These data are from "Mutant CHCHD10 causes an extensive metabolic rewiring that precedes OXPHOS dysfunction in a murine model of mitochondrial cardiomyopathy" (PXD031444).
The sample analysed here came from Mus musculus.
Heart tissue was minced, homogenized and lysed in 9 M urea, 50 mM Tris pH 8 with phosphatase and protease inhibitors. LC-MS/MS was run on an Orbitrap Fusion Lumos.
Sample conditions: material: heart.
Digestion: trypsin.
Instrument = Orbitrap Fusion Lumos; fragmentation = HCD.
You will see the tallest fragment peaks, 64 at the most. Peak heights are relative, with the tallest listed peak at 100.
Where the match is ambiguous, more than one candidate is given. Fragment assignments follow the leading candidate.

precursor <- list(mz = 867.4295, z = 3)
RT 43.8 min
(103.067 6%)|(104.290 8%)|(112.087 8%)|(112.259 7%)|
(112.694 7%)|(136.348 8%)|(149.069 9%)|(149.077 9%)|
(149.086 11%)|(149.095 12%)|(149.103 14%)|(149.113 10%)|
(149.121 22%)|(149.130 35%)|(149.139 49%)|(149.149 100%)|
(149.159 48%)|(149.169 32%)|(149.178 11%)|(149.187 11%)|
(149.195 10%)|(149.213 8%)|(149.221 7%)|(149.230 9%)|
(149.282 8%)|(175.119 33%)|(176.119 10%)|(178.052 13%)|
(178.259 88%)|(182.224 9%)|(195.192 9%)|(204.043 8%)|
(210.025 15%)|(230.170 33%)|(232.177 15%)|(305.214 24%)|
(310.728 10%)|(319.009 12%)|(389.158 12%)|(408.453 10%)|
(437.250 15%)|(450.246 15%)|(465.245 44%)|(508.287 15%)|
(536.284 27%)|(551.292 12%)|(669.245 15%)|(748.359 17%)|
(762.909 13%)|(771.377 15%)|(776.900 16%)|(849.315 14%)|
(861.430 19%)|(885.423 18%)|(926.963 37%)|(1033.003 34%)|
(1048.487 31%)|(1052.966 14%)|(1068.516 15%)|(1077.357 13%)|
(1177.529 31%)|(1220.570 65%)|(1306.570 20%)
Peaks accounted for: 175.119 = y(1) +R; 450.246 = y(4) +GAF; 551.292 = y(5) +T; 771.377 = y(7) +GY; 885.423 = y(8) +N; 1048.487 = y(9) +Y; 1177.529 = y(10) +E; 1306.570 = y(11) +E; 926.963 = y(13)^2 +NK(tmtpro); 1033.003 = y(15)^2 +PN(deam); 1068.516 = y(16)^2 +A; 465.245 = b(1) +(tmtpro)-C(cam); 536.284 = b(2) +A; 748.359 = b(4) +PN(deam); 776.900 = b(8)^2; 437.250 = a(1); 508.287 = a(2); 861.430 = precursor-H2O^3; 112.087 = immonium R-NH3; 305.214 = intact tag
Plausible peptides:
1) (tmtpro)-C(cam)APN(deam)NK(tmtpro)EEYNGYTGAFR [98%]
PTMs: a TMTpro tag on the N-terminus, carbamidomethylation on C1, deamidation on N4 and a TMTpro tag on K6; Formula: C101[13C]14H172N26[15N]4O36S; Monoisotopic mass: 2599.2622 Da; Share of listed intensity explained: 35%; Bond coverage: 11 of 16; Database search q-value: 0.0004; Observed mass: 2599.267 Da; Residues whose order the peaks leave open: P3-N4, N5-K6, G11-Y12, G14-F16